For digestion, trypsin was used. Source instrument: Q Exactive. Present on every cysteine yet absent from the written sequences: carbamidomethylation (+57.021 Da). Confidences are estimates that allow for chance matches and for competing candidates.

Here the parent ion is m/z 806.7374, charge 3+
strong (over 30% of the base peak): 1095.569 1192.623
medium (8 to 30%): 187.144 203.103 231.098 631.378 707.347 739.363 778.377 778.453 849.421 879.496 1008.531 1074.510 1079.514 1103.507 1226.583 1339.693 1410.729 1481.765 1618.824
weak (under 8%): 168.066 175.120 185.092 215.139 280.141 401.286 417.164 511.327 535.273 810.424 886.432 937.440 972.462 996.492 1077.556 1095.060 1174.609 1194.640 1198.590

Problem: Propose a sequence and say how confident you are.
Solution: {"TEADLQAAHAAFPSETFTELIR": 0.99}

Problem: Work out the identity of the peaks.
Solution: 175.12 is y1, 185.09 is PS internal, 203.10 is a2, 231.10 is b2, 280.14 is AAH internal, 401.29 is y3, 417.16 is b4, 631.38 is y5, 778.45 is y6, 879.50 is y7, 937.44 is b9, 1008.53 is y8, 1077.56 is y9-H2O, 1079.51 is b11, 1095.57 is y9, 1174.61 is y10-H2O, 1192.62 is y10, 1198.59 is a12, 1226.58 is b12, 1339.69 is y11, 1410.73 is y12, 1481.77 is y13, 1618.82 is y14
Another precursor seems to contribute: TIDGDLKNDMIETSFGFDTATK (3+), giving 215.14 is b2, 535.27 is y5, 739.36 is y7, 886.43 is y8, 972.46 is b9, 1074.51 is y10, 1103.51 is b10